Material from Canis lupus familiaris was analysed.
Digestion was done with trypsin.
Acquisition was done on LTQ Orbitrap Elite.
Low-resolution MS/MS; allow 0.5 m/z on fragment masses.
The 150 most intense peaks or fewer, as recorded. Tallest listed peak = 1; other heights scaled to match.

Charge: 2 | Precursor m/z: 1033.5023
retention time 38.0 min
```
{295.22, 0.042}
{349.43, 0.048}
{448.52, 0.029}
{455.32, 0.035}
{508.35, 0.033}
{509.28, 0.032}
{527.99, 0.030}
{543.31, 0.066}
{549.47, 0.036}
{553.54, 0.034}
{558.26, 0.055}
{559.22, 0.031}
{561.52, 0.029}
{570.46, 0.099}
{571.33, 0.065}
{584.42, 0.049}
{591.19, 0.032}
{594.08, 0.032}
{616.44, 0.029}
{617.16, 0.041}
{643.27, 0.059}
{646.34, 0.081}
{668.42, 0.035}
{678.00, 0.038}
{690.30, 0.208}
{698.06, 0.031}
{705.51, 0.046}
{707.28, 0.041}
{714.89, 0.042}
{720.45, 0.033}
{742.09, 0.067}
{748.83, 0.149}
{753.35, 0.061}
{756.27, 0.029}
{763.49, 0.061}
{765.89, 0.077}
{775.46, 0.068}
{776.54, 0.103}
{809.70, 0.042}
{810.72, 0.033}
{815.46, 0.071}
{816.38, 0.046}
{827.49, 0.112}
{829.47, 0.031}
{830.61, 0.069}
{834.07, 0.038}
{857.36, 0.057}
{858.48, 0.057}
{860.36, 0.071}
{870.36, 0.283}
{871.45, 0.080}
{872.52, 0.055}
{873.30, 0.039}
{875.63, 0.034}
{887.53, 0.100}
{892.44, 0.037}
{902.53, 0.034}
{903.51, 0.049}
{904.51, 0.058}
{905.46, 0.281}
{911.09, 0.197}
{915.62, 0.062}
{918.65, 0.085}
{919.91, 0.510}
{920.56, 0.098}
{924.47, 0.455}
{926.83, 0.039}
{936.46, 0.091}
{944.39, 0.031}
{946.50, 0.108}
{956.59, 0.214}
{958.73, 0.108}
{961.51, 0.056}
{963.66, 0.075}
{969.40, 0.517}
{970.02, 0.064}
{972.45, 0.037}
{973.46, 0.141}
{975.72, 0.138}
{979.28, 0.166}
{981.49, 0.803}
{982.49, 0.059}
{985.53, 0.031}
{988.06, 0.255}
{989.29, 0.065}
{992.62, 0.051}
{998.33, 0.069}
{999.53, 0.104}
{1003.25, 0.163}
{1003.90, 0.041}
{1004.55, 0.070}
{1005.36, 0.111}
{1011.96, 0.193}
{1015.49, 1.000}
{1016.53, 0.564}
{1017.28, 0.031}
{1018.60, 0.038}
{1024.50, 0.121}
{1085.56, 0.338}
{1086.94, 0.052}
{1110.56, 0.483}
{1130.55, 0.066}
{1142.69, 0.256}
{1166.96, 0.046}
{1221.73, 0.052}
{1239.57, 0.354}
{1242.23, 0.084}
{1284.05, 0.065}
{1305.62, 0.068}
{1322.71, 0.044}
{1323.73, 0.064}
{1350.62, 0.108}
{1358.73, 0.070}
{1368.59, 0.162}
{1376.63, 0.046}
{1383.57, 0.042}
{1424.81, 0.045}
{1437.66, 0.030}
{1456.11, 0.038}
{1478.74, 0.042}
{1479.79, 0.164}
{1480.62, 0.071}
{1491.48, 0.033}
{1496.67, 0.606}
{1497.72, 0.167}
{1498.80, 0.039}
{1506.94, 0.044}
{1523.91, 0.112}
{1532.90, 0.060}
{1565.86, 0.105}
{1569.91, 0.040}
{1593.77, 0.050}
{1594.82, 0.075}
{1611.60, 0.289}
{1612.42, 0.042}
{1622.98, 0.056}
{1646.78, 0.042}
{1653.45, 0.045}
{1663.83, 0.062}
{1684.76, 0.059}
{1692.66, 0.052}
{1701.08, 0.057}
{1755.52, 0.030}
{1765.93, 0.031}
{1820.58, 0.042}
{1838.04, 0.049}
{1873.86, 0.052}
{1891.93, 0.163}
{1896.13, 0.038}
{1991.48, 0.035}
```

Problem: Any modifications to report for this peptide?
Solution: Yes, it has carbamidomethylation on C14.

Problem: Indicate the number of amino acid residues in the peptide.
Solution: Residue count: 17.

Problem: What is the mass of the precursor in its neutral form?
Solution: The neutral mass is 2064.990 Da, from (m/z − 1.00728) × 2.

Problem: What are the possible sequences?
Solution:
1. VKVKDQEEEGPHFC[+57.0215]AHR (confidence 98%)

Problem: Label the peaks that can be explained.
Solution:
295.22  y2-NH3
455.32  b4
543.31  y4
570.46  b5
690.30  y5
748.83  y12++
827.49  b7 or y6
870.36  y14++
911.09  y15-H2O++
919.91  y15++
924.47  y7
946.50  b16++
956.59  b8
981.49  y8
982.49  y8 13C
1024.50  p-H2O++
1085.56  b9
1110.56  y9
1142.69  b10
1221.73  b11-H2O
1239.57  y10
1350.62  y11-H2O
1358.73  b12-H2O
1368.59  y11
1376.63  b12
1478.74  y12-H2O
1496.67  y12
1497.72  y12 13C
1523.91  b13
1593.77  y13-H2O
1611.60  y13
1612.42  y13 13C
1873.86  b16-H2O
1891.93  b16

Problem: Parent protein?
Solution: Galectin-3-binding protein (CANT1, A0A8C0RWJ2), residues 536 to 552.

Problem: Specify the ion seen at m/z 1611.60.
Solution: The peak at m/z 1611.60 is the ion y13, which here means the last 13 residues (DQEEEGPHFCAHR), charge 1+.

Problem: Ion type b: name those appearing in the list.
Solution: b4, b5, b8, b9, b10, b12, b13 and b16.

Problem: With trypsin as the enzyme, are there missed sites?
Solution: Yes: after K2 and K4 (2 in all).